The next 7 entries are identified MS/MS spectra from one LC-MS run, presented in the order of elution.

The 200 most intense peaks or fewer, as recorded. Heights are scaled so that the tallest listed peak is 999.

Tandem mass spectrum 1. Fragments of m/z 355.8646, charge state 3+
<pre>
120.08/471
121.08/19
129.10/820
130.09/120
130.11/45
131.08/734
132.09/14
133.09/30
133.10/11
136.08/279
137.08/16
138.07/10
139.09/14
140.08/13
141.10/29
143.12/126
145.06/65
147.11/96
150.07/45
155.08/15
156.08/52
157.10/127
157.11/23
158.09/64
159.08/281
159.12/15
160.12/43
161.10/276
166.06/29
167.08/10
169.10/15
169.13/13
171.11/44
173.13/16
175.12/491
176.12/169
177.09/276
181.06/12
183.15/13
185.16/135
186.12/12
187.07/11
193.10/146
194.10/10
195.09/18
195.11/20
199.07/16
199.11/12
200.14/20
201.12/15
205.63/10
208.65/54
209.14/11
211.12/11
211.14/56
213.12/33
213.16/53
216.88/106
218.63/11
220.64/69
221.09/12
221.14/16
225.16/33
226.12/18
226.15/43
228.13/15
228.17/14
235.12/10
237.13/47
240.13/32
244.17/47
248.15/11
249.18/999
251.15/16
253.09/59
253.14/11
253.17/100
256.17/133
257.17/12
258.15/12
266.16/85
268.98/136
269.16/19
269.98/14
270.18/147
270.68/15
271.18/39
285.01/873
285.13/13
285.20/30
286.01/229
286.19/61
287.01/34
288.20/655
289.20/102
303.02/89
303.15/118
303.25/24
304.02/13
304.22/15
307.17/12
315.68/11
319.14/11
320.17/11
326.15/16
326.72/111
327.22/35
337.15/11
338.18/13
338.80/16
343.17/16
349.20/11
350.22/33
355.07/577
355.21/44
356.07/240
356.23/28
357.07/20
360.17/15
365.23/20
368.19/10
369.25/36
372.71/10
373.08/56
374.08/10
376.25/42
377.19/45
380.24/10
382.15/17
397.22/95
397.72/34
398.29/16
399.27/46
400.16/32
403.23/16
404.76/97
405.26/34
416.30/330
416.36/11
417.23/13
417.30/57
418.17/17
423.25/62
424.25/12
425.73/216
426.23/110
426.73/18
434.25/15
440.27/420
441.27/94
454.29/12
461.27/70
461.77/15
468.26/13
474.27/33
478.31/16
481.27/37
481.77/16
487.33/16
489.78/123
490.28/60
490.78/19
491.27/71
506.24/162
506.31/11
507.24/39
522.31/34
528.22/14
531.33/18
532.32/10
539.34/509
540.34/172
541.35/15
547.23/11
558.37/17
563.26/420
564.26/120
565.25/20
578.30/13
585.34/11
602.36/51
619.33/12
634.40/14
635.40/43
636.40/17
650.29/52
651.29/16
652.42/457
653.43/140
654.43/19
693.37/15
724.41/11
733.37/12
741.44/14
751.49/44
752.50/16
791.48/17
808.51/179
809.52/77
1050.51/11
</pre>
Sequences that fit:
1) SGYRADLRK (90%)
Peak annotations: 129.10 = y1-H2O, 130.09 = y1-NH3, 130.11 = y1-H2O+i, 136.08 = imm(Y), 137.08 = imm(Y)+i, 145.06 = b2, 147.11 = y1, 200.14 = y3-NH3^2, 208.65 = y3^2, 266.16 = y4^2, 285.20 = y2-H2O, 286.19 = y2-NH3, 398.29 = y3-H2O, 399.27 = y3-NH3, 416.30 = y3, 417.30 = y3+i, 461.27 = y7^2, 461.77 = y7^2+i, 481.27 = y8-NH3^2, 481.77 = y8-NH3^2+i, 489.78 = y8^2, 490.28 = y8^2+i, 490.78 = y8^2+2i, 531.33 = y4, 585.34 = y5-NH3, 602.36 = y5, 650.29 = b6, 651.29 = b6+i, 741.44 = y6-NH3
Further peaks fit a co-eluting peptide: SAVGVIVHKR (3+, m/z 355.89): 159.08 = b2, 175.12 = y1, 258.15 = b3, 440.27 = y3, 539.34 = y4, 652.42 = y5, 751.49 = y6, 808.51 = y7

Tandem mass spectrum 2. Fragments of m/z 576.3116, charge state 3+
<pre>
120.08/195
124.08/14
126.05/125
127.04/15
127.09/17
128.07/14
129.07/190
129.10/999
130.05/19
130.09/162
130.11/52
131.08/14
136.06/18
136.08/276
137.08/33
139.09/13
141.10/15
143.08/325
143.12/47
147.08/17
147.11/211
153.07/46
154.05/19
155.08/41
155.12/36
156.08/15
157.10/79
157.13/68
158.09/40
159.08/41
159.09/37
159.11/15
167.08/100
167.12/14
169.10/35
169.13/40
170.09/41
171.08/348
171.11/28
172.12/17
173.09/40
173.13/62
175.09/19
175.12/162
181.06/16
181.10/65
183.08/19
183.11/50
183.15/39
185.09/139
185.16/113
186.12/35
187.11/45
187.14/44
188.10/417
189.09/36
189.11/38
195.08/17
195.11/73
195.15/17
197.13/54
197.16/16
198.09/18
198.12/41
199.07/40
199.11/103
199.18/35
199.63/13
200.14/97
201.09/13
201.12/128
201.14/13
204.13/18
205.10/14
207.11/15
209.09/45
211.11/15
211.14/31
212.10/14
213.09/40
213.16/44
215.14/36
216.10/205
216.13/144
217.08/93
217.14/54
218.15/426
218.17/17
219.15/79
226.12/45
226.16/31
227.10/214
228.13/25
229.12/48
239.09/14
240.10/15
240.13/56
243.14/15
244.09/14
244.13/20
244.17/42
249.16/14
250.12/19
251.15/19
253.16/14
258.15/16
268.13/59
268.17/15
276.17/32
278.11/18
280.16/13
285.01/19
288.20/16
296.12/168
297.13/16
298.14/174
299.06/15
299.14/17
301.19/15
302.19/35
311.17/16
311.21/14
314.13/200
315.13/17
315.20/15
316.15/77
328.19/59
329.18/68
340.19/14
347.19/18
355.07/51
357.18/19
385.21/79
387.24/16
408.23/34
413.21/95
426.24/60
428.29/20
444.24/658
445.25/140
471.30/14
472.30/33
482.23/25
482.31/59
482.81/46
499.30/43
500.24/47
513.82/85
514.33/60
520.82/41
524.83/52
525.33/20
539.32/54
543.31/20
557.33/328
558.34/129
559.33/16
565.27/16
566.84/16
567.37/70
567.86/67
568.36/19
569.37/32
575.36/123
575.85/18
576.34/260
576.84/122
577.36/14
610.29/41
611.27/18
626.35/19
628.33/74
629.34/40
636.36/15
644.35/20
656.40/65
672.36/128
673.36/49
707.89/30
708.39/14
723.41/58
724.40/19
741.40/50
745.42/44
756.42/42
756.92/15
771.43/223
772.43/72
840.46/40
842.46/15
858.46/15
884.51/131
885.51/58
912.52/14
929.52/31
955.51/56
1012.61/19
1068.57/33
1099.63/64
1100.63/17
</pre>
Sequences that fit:
1) NTPSEVSKIVDIPEAK (99%)
Peak annotations: 129.10 = y1-H2O, 130.09 = y1-NH3, 130.11 = y1-H2O+i, 147.11 = y1, 188.10 = a2, 189.11 = a2+i, 198.09 = b2-H2O, 199.07 = b2-NH3, 200.14 = y2-H2O, 201.12 = y2-NH3, 201.14 = y2-H2O+i, 216.10 = b2, 218.15 = y2, 219.15 = y2+i, 296.12 = b3-NH3, 297.13 = b3-NH3+i, 298.14 = internal-PEA, 299.14 = internal-PEA+i, 314.13 = internal-PSE, 315.13 = internal-PSE+i, 315.20 = internal-VSK, 316.15 = internal-SEV, 328.19 = internal-IVD, 329.18 = y3-H2O, 347.19 = y3, 413.21 = b8-H2O^2, 426.24 = y4-H2O, 428.29 = internal-VSKI, 444.24 = y4, 445.25 = y4+i, 500.24 = internal-PSEVS, 539.32 = y5-H2O, 557.33 = y5, 558.34 = y5+i, 610.29 = b6-H2O, 611.27 = b6-NH3, 628.33 = internal-PSEVSK, 672.36 = y6, 673.36 = y6+i, 707.89 = y13^2, 708.39 = y13^2+i, 756.42 = y14^2, 756.92 = y14^2+i, 771.43 = y7, 772.43 = y7+i, 884.51 = y8, 885.51 = y8+i, 1012.61 = y9, 1099.63 = y10, 1100.63 = y10+i

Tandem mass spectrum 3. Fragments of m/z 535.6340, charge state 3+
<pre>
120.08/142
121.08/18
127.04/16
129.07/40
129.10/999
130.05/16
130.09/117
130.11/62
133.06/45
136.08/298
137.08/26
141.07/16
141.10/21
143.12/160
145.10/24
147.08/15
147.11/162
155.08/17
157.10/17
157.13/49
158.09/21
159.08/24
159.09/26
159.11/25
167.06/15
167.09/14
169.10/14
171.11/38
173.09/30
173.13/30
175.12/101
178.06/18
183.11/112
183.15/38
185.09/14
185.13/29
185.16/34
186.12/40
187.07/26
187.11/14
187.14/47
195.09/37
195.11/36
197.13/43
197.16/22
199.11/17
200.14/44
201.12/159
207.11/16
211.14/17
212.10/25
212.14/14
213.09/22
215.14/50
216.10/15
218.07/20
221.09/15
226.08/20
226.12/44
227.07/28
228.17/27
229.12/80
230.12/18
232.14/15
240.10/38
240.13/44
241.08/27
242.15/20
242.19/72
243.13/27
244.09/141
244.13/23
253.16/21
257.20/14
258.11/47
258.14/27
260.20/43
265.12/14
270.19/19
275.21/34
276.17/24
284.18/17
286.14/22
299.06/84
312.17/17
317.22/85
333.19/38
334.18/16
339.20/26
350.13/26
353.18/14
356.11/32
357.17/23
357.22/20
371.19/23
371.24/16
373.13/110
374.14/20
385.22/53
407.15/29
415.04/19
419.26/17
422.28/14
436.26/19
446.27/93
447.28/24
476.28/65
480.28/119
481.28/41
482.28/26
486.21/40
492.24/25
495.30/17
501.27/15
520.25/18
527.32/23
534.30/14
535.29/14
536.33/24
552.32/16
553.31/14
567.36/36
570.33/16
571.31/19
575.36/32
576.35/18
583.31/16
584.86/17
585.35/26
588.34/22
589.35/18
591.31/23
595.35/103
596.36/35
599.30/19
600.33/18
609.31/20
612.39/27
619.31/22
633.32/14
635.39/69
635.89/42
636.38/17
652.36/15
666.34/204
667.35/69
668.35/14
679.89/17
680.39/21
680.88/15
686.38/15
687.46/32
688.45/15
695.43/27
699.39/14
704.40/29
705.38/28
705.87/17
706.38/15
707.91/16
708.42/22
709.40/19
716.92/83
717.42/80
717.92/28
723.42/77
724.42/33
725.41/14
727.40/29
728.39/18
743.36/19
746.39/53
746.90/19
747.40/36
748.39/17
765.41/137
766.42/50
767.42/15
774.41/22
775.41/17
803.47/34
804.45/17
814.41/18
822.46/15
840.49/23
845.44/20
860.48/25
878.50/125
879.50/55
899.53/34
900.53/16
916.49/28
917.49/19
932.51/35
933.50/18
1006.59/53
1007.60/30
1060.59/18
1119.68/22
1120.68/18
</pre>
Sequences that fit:
1) LDQELKLVGEYGLK (99%)
Peak annotations: 129.10 = y1-H2O, 130.09 = y1-NH3, 130.11 = y1-H2O+i, 136.08 = imm(Y), 137.08 = imm(Y)+i, 147.11 = y1, 159.11 = y3^2, 201.12 = a2, 229.12 = b2, 242.19 = y2-H2O, 260.20 = y2, 286.14 = internal-VGE, 317.22 = y3, 350.13 = internal-GEY, 357.17 = b3, 373.13 = internal-DQE, 374.14 = internal-DQE+i, 407.15 = internal-GEYG, 480.28 = y4, 481.28 = y4+i, 486.21 = b4, 591.31 = y5-H2O, 599.30 = b5, 666.34 = y6, 667.35 = y6+i, 668.35 = y6+2i, 679.89 = y12-H2O^2, 680.39 = y12-NH3^2, 680.88 = y12-NH3^2+i, 709.40 = b6-H2O, 727.40 = b6, 765.41 = y7, 766.42 = y7+i, 767.42 = y7+2i, 822.46 = b7-H2O, 840.49 = b7, 860.48 = y8-H2O, 878.50 = y8, 879.50 = y8+i, 1006.59 = y9, 1007.60 = y9+i, 1119.68 = y10, 1120.68 = y10+i
Further peaks fit a co-eluting peptide: GLYTLRPDLKITGR (3+, m/z 534.98): 171.11 = b2, 175.12 = y1, 232.14 = y2, 333.19 = y3, 446.27 = y4, 899.53 = y8, 916.49 = b8

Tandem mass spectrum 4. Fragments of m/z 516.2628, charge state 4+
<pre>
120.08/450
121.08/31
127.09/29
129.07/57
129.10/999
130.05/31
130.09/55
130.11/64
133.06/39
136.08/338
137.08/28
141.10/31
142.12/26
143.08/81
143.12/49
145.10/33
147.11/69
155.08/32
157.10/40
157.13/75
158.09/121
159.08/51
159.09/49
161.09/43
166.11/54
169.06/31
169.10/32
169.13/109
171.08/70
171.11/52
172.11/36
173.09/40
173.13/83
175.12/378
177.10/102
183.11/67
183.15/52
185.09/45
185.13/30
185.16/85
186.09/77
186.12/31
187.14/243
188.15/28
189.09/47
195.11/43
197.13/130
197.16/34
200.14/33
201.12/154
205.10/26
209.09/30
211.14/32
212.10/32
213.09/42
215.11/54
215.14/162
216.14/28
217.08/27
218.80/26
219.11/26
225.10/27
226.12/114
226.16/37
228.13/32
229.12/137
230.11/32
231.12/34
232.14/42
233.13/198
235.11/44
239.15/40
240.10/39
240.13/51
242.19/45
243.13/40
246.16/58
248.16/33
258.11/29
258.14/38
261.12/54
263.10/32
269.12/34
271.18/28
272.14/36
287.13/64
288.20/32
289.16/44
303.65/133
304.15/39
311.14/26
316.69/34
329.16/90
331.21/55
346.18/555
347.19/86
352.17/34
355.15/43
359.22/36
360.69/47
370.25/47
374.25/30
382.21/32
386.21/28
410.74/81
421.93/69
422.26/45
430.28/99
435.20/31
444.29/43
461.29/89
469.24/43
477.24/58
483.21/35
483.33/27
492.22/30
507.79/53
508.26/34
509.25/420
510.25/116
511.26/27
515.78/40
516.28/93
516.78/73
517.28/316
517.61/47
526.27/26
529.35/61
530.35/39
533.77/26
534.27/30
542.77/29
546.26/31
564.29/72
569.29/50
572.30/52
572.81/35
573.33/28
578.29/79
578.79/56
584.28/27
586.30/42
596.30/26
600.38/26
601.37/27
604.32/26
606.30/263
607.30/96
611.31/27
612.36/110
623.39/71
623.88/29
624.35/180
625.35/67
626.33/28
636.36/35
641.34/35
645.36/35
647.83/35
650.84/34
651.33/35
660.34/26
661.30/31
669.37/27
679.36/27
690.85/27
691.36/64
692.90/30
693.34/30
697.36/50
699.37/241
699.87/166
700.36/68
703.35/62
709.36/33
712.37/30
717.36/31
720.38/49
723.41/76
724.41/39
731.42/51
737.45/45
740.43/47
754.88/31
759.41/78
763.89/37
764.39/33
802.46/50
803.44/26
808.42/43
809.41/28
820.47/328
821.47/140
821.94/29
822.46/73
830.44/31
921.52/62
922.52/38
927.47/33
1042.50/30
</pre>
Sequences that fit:
1) LDSQKHIDFALTSPYGGGR (99%)
Peak annotations: 120.08 = imm(F), 121.08 = imm(F)+i, 136.08 = imm(Y), 137.08 = imm(Y)+i, 158.09 = y1-NH3, 175.12 = y1, 201.12 = a2, 215.11 = y2-NH3, 229.12 = b2, 232.14 = y2, 272.14 = y3-NH3, 289.16 = y3, 303.65 = y6^2, 304.15 = y6^2+i, 329.16 = y4-NH3, 346.18 = y4, 347.19 = y4+i, 469.24 = b8^2, 492.22 = y5-NH3, 509.25 = y5, 510.25 = y5+i, 533.77 = b9-H2O^2, 534.27 = b9-NH3^2, 542.77 = b9^2, 572.30 = b5, 578.29 = b10^2, 578.79 = b10^2+i, 606.30 = y6, 607.30 = y6+i, 691.36 = b6-H2O, 693.34 = y7, 709.36 = b6

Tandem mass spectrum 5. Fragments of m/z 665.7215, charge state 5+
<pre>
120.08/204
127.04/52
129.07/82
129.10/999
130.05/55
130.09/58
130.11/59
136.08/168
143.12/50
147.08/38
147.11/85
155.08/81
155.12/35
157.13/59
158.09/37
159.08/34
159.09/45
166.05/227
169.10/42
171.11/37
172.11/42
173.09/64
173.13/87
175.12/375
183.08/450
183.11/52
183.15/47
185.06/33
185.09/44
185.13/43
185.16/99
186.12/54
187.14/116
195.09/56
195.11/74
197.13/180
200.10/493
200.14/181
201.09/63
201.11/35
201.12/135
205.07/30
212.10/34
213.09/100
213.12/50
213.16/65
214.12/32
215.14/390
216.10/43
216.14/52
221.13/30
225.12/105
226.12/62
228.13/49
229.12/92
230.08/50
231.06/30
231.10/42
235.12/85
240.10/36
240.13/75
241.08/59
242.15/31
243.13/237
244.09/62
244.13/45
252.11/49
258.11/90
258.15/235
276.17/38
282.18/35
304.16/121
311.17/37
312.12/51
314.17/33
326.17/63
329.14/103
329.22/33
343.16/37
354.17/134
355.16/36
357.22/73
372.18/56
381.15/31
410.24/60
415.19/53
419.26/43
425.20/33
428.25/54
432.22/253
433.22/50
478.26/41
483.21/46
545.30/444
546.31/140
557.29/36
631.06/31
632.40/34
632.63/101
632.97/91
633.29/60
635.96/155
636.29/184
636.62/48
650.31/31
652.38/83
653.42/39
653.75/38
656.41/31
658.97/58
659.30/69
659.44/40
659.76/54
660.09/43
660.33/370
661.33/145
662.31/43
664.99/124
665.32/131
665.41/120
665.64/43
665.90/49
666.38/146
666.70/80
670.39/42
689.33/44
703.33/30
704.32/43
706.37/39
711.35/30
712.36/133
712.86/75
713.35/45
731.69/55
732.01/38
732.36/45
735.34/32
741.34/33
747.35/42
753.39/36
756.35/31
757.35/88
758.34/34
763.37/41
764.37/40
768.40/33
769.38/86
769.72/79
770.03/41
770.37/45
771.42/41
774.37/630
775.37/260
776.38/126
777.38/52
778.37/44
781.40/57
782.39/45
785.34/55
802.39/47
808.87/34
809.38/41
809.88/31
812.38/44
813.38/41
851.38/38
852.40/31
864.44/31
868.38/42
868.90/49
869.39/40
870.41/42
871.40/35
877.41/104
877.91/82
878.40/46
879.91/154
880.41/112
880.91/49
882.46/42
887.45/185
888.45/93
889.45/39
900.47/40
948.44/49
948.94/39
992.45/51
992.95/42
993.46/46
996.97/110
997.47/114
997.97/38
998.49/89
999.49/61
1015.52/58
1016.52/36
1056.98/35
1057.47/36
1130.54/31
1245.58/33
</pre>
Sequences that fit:
1) AQELEAKVETLETEHNEKDDQLNDLQER (90%)
Peak annotations: 158.09 = y1-NH3, 172.11 = a2, 175.12 = y1, 183.08 = b2-NH3, 200.10 = b2, 201.11 = b2+i, 304.16 = y2, 312.12 = b3-NH3, 329.14 = b3, 343.16 = internal-LND, 354.17 = internal-ELE-H2O, 357.22 = internal-KVE, 372.18 = internal-ELE, 381.15 = internal-EHN, 415.19 = y3-NH3, 425.20 = b4-NH3, 428.25 = internal-EAKV, 432.22 = y3, 433.22 = y3+i, 545.30 = y4, 546.31 = y4+i, 660.33 = y5, 661.33 = y5+i, 662.31 = parent-NH3^5, 757.35 = y6-NH3, 758.34 = y6-NH3+i, 774.37 = y6, 775.37 = y6+i, 776.38 = y6+2i, 777.38 = y6+3i, 868.90 = y14-NH3^2, 869.39 = y14-NH3^2+i, 877.41 = y14^2, 877.91 = y14^2+i, 878.40 = y14^2+2i, 887.45 = y7, 888.45 = y7+i, 992.45 = y16^2, 992.95 = y16^2+i, 993.46 = y16^2+2i, 998.49 = y8-NH3, 999.49 = y8-NH3+i, 1015.52 = y8, 1016.52 = y8+i, 1056.98 = y17^2, 1130.54 = y9, 1245.58 = y10

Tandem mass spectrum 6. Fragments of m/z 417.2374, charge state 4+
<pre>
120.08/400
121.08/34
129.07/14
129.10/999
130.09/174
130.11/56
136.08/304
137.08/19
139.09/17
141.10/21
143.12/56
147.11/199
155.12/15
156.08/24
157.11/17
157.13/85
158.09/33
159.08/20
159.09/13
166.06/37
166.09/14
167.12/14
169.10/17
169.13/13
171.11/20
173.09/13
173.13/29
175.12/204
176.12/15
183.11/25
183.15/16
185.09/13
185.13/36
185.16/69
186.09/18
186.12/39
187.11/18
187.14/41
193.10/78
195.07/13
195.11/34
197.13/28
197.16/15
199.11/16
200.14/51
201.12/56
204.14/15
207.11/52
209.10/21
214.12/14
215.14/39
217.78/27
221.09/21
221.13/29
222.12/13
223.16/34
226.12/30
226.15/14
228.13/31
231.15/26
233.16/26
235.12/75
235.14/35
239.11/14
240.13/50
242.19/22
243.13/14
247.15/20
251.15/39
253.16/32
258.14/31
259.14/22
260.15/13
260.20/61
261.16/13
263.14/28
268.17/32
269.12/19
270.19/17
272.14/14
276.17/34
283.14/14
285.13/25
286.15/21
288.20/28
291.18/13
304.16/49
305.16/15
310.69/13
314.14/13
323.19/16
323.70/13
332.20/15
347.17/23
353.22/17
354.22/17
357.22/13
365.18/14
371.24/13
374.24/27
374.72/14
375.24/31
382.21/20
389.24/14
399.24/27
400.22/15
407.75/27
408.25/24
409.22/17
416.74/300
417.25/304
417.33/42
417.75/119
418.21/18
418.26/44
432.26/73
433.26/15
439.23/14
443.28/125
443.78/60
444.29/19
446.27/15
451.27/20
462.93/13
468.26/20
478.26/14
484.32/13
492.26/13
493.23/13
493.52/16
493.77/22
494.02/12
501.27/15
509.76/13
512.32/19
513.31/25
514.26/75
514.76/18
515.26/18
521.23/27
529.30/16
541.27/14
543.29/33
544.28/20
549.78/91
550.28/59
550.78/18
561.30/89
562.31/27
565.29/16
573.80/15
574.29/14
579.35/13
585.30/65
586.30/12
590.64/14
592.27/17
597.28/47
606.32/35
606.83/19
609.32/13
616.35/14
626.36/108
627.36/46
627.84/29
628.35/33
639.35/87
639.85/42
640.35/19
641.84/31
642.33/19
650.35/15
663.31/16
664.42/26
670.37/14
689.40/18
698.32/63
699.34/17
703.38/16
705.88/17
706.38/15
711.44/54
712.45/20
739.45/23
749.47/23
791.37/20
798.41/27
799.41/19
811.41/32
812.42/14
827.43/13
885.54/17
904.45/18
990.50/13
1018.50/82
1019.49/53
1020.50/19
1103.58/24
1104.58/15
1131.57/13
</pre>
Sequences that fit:
1) LFKGYGDIREINIK (90%)
Peak annotations: 120.08 = imm(F), 121.08 = imm(F)+i, 129.10 = y1-H2O, 130.09 = y1-NH3, 130.11 = y1-H2O+i, 136.08 = imm(Y), 137.08 = imm(Y)+i, 147.11 = y1, 186.12 = b3-H2O^2, 233.16 = a2, 242.19 = y2-H2O, 260.20 = y2, 261.16 = b2, 357.22 = y3-NH3, 374.24 = y3, 439.23 = b8-NH3^2, 443.28 = y7^2, 443.78 = y7^2+i, 444.29 = y7^2+2i, 514.26 = internal-DIRE, 515.26 = internal-DIRE+i, 529.30 = y9^2, 639.35 = y11^2, 639.85 = y11^2+i, 640.35 = y11^2+2i, 885.54 = y7

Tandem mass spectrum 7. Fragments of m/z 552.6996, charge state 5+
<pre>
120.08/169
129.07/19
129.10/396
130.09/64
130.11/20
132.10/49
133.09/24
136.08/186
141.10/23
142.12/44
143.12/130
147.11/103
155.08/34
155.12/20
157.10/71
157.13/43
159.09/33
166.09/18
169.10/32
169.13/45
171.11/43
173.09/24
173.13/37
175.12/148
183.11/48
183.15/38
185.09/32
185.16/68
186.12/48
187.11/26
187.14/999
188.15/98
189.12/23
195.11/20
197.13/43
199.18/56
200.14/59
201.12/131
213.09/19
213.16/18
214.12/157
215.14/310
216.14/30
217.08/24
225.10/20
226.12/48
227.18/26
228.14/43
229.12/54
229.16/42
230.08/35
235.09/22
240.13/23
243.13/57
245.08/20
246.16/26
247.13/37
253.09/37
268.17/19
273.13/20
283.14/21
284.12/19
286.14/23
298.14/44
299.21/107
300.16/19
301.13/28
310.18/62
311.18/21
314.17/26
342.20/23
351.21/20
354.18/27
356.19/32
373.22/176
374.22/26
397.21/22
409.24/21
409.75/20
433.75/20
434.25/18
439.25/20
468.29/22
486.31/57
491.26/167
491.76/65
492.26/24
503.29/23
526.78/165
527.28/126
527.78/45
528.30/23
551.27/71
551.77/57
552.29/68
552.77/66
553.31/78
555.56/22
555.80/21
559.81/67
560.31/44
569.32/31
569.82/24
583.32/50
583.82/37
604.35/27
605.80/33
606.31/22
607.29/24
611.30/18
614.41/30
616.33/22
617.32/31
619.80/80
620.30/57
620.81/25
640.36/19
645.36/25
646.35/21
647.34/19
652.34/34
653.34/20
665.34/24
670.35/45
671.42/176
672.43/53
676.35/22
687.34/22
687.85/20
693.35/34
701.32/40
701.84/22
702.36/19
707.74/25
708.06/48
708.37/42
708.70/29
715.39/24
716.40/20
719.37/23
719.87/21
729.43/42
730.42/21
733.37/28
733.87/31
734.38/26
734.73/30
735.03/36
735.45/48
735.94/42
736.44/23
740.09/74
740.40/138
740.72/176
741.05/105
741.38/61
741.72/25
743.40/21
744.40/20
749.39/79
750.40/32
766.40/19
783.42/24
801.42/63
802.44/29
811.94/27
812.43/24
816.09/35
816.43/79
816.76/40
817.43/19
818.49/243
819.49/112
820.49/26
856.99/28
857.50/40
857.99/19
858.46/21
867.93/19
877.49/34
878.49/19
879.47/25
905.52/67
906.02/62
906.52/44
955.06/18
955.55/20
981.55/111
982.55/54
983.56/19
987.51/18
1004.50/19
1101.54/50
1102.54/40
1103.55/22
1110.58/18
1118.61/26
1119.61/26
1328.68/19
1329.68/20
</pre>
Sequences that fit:
1) TLVGGLPPRHQQLEDHYFGKIPTR (99%)
Peak annotations: 120.08 = imm(F), 129.10 = internal-VG-CO, 130.11 = internal-VG-CO+i, 136.08 = imm(Y), 143.12 = internal-GL-CO, 157.10 = internal-VG, 171.11 = internal-GL, 175.12 = y1, 185.16 = internal-LV-CO, 186.12 = internal-GK, 187.11 = y3^2, 187.14 = a2, 188.15 = a2+i, 195.11 = internal-PP, 197.13 = b2-H2O, 213.16 = internal-LV, 214.12 = internal-VGG, 215.14 = b2, 216.14 = b2+i, 217.08 = internal-ED-CO, 225.10 = internal-DH-CO, 228.14 = internal-GGL, 243.13 = internal-LE, 245.08 = internal-ED, 253.09 = internal-DH, 268.17 = internal-GLP, 273.13 = internal-HY-CO, 299.21 = internal-GKI, 301.13 = internal-HY, 351.21 = internal-PPR, 356.19 = y3-NH3, 373.22 = y3, 374.22 = y3+i, 468.29 = y4-H2O, 486.31 = y4, 559.81 = y9^2, 560.31 = y9^2+i, 614.41 = y5, 616.33 = internal-PPRHQ, 617.32 = y10^2, 647.34 = internal-PRHQQ, 671.42 = y6, 672.43 = y6+i, 735.45 = b8, 740.40 = y18^3, 812.43 = b15-H2O^2, 816.09 = y21^3, 816.43 = y21^3+i, 816.76 = y21^3+2i, 818.49 = y7, 819.49 = y7+i, 981.55 = y8, 982.55 = y8+i, 983.56 = y8+2i, 1004.50 = y16-NH3^2, 1118.61 = y9, 1119.61 = y9+i

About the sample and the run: The enzyme used for digestion was trypsin. Instrument: Q Exactive; fragmentation: HCD.